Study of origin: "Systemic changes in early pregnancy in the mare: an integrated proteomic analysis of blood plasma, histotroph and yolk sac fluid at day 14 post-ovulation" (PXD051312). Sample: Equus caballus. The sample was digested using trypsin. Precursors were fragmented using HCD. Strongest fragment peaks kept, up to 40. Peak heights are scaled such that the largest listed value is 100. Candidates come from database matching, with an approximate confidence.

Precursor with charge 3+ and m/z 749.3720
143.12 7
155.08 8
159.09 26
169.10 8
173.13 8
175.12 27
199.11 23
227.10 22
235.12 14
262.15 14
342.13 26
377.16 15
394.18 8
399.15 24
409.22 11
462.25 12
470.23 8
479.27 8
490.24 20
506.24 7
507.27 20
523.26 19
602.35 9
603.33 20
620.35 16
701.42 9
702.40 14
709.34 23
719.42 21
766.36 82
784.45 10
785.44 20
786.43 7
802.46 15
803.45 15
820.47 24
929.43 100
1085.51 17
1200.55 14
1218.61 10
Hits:
1. QGAHIIVTPEDGVYGWNFSR (99%)
PTMs: none | Chemical formula: C102H148N28O30 | Theoretical neutral mass: 2245.0916 Da | Precursor mass error: +1.1 ppm | Explained intensity: 87% | Backbone bonds with an ion: 15 of 19 | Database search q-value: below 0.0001 | Protein match: Pantetheinase (VNN1, F6Z129) | Organism: Equus caballus | Order not fixed by the main ion series: Q1-H4, P9-E10
Interpreted peaks:
159.09,W immonium
175.12,y(1)
199.11,int TP
227.10,int PE
262.15,y(2)
342.13,int PED
377.16,b(4)-NH3
394.18,b(4)
399.15,int PEDG
409.22,y(3)
479.27,a(5)
490.24,b(5)-NH3
506.24,y(4)-NH3
507.27,b(5)
523.26,y(4)
602.35,b(6)-H2O
603.33,b(6)-NH3
620.35,b(6)
701.42,b(7)-H2O
702.40,b(7)-NH3
709.34,y(5)
719.42,b(7)
766.36,y(6)
802.46,b(8)-H2O
803.45,b(8)-NH3
820.47,b(8)
929.43,y(7)
1085.51,y(9)
1200.55,y(10)
1218.61,b(12)